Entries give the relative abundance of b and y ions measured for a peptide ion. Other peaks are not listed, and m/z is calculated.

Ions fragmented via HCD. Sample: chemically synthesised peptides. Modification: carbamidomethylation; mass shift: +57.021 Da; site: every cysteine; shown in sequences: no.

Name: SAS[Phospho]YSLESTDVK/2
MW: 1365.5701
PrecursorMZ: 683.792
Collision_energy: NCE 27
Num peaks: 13
147.113 20 y1+
159.076 24 b2+
246.181 36 y2+
326.075 8 b3+
361.208 7 y3+
462.256 8 y4+
549.288 33 y5+
576.170 4 b5+
678.330 53 y6+
791.415 46 y7+
878.447 100 y8+
1041.510 28 y9+
1208.508 16 y10+

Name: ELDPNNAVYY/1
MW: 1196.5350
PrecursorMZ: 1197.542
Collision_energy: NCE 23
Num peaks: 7
569.257 2 b5+
683.299 6 b6+
754.337 33 b7+
840.389 28 y7+
853.405 100 b8+
955.416 8 y8+
1016.468 42 b9+

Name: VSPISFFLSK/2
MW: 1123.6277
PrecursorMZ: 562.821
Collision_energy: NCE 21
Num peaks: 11
187.108 11 b2+
397.245 2 b4+
469.771 100 y8++
484.277 2 b5+
494.297 1 y4+
513.287 9 y9++
641.366 4 y5+
728.398 7 y6+
841.482 2 y7+
938.535 19 y8+
1025.567 2 y9+

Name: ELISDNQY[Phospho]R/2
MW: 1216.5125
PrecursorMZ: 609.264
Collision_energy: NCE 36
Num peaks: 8
175.119 32 y1+
243.134 35 b2+
418.149 9 y2+
546.207 9 y3+
660.250 41 y4+
775.277 18 y5+
862.309 100 y6+
975.393 29 y7+

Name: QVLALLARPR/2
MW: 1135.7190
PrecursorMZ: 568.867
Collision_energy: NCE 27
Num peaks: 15
175.119 32 y1+
228.134 95 b2+
272.172 74 y2+
341.218 42 b3+
412.255 37 b4+
428.273 26 y3+
455.303 68 y8++
499.310 58 y4+
504.837 26 y9++
525.340 21 b5+
612.394 68 y5+
725.478 42 y6+
796.515 63 y7+
865.562 37 b8+
909.599 100 y8+

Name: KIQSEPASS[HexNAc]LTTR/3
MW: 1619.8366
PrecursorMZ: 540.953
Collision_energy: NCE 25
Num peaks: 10
175.119 8 y1+
242.186 16 b2+
370.245 16 b3+
377.214 11 y3+
518.269 7 y8++
586.320 100 b5+
754.409 26 b7+
780.410 28 y5+
841.441 8 b8+
867.442 28 y6+

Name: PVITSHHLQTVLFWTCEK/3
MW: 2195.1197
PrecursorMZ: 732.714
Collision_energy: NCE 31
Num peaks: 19
147.113 41 y1+
197.128 100 b2+
310.213 11 b3+
386.709 15 b7++
436.186 19 y3+
507.280 12 b9++
537.234 47 y4+
557.804 19 b10++
607.338 15 b11++
723.313 41 y5+
781.395 10 y12++
870.381 45 y6+
893.441 18 y14++
943.965 39 y15++
983.466 49 y7+
1000.507 74 y16++
1050.041 18 y17++
1311.640 13 y10+
1424.724 16 y11+

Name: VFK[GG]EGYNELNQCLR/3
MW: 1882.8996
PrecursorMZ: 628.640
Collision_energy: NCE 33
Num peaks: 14
175.119 23 y1+
247.144 9 b2+
288.203 8 y2+
448.234 19 y3+
489.282 9 b3+
576.292 30 y4+
690.335 100 y5+
803.419 43 y6+
838.409 8 b6+
932.462 13 y7+
952.452 6 b7+
1046.505 11 y8+
1081.495 8 b8+
1266.590 9 y10+

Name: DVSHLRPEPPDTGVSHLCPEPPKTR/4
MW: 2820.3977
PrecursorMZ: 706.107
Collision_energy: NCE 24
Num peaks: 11
598.367 50 y5+
613.311 50 b17+++
622.307 25 b11++
629.984 25 y17+++
666.655 100 b18+++
701.341 50 b13++
742.020 25 b20+++
824.462 75 y7+
869.775 50 y23+++
944.473 25 y17++
984.493 25 y8+

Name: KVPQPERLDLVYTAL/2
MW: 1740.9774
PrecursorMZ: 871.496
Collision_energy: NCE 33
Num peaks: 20
132.102 27 y1+
203.139 58 y2+
228.171 36 b2+
304.187 27 y3+
453.282 9 b4+
467.250 21 y4+
532.298 18 b9++
588.840 12 b10++
638.375 18 b11++
719.906 15 b12++
757.914 18 y13++
770.430 15 b13++
805.949 6 b14++
807.448 9 y14++
1063.615 30 y9+
1176.674 18 b10+
1275.742 24 b11+
1289.710 100 y11+
1438.805 9 b12+
1514.821 73 y13+

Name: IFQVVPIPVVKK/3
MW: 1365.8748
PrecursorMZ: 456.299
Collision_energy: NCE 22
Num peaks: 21
147.113 2 y1+
261.160 21 b2+
275.208 2 y2+
285.702 50 y5++
374.276 4 y3+
389.218 15 b3+
390.771 25 y7++
440.305 6 y8++
473.345 4 y4+
488.287 23 b4+
489.839 6 y9++
553.868 43 y10++
570.397 100 y5+
587.355 38 b5+
627.403 28 y11++
683.481 2 y6+
684.408 24 b6+
780.534 41 y7+
797.492 5 b7+
879.603 7 y8+
978.671 3 y9+

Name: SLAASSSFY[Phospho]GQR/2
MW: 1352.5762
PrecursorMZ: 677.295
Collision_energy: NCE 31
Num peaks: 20
175.119 12 y1+
201.123 86 b2+
272.160 81 b3+
303.178 2 y2+
343.198 12 b4+
360.199 15 y3+
419.168 7 y6++
430.230 5 b5+
462.684 5 y7++
506.200 6 y8++
541.719 3 y9++
577.237 1 y10++
603.229 24 y4+
750.297 34 y5+
837.329 57 y6+
924.361 70 y7+
994.392 6 b9+
1011.393 100 y8+
1082.430 57 y9+
1153.467 46 y10+

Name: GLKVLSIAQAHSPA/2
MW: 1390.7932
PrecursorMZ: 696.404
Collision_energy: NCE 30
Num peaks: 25
171.113 7 b2+
187.108 72 y2+
274.140 27 y3+
299.208 27 b3+
398.276 100 b4+
411.199 19 y4+
482.236 12 y5+
511.360 43 b5+
547.304 4 y11++
559.838 18 b11++
598.392 11 b6+
603.354 41 b12++
610.294 12 y6+
611.351 20 y12++
651.880 5 b13++
681.331 30 y7+
711.476 9 b7+
782.513 7 b8+
794.416 14 y8+
881.448 55 y9+
910.572 5 b9+
981.609 9 b10+
994.532 53 y10+
1093.600 28 y11+
1205.700 26 b12+